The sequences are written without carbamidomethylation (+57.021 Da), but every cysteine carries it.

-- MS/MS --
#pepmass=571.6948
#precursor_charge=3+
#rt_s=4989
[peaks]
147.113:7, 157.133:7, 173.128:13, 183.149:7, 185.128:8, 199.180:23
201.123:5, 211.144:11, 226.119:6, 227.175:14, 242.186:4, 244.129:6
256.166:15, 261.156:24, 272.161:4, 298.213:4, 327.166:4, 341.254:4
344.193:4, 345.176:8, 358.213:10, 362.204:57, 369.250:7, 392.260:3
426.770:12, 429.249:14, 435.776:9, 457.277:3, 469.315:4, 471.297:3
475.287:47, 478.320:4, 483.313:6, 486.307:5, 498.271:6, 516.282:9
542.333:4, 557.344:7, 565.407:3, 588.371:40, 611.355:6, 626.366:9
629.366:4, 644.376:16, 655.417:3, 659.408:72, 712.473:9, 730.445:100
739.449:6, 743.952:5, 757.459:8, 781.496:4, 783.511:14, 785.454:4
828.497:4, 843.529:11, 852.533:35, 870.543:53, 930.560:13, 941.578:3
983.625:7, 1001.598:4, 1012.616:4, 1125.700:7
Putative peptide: ILKPLFASIAALITNK (99%)
Mods: none; Intensity explained: 87%; Cleavages seen: 12 of 15; Protein match: Importin-9 (Ipo9, Q9VGP4); Residues: 206-221
Assigned peaks: 147.113 y1 +K, 261.156 y2 +N, 362.204 y3 +T, 475.287 y4 +I, 588.371 y5 +L, 659.408 y6 +A, 730.445 y7 +A, 843.529 y8 +I, 930.560 y9 +S, 1001.598 y10 +A, 743.952 y14++, 227.175 b2 +IL, 565.407 b5 +KPL, 712.473 b6 +F, 783.511 b7 +A, 392.260 b7++, 870.543 b8 +S, 435.776 b8++, 983.625 b9 +I, 1125.700 b11 +AA, 244.129 y2-NH3, 344.193 y3-H2O, 345.176 y3-NH3, 457.277 y4-H2O, 852.533 b8-H2O, 426.770 b8-H2O++, 483.313 b9-H2O++, 199.180 a2, 157.133 int(IA-CO), 173.128 int(SI-CO), 183.149 int(PL-CO), 185.128 int(IA), 201.123 int(SI), 211.144 int(PL), 242.186 int(LK), 256.166 int(IAA), 272.161 int(ASI), 298.213 int(ALI), 358.213 int(PLF), 369.250 int(IAAL), 429.249 int(PLFA), 486.307 int(KPLF), 516.282 int(PLFAS), 629.366 int(PLFASI)

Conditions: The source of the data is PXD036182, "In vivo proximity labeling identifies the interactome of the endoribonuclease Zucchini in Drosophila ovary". The sample analysed here came from Drosophila melanogaster. Sample details: material: ovary; extract: streptavidin-enriched biotinylated peptides. Digestion enzyme: trypsin. Instrument: Orbitrap Eclipse (fragmentation by HCD).